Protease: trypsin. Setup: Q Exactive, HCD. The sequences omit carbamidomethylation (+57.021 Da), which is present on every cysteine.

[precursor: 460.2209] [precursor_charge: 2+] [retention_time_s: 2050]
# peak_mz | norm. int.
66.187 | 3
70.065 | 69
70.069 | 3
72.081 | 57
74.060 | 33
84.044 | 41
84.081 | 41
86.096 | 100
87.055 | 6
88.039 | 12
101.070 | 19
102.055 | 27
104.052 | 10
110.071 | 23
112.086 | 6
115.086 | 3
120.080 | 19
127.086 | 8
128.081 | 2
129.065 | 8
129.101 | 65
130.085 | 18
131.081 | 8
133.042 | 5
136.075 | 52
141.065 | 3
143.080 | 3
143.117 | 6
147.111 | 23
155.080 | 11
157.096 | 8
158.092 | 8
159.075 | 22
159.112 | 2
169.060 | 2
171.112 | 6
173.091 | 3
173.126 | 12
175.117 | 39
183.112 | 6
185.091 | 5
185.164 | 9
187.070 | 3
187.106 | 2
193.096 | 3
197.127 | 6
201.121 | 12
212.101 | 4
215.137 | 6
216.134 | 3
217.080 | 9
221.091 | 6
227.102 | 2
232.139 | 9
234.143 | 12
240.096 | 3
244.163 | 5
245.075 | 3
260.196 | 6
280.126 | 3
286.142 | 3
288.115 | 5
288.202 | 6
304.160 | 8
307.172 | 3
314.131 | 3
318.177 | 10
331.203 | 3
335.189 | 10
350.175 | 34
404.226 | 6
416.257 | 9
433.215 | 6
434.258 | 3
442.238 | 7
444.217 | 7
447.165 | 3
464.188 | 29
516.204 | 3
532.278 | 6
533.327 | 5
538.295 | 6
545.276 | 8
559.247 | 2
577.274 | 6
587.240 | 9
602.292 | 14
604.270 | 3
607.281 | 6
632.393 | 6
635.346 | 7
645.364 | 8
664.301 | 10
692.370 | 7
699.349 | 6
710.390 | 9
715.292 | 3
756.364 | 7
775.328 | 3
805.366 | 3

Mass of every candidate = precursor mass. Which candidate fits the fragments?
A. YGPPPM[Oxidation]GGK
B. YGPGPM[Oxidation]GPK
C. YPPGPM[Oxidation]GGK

Option: B; peptide: YGPGPM[Oxidation]GPK. b and y ions matched to peaks: 6 for A, 8 for B and 2 for C.

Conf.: confident
Labelled peaks:
70.07  immonium P
84.08  immonium K-NH3
104.05  immonium M
129.10  y1-H2O
130.09  y1-NH3
136.08  immonium Y
147.11  y1
193.10  a2
212.10  GPG internal
221.09  b2
244.16  y2
318.18  y7-CH4SO++
350.18  y7++
538.30  y6-CH4SO
545.28  y5
602.29  y6
635.35  y7-CH4SO
692.37  y8-CH4SO
699.35  y7
756.36  y8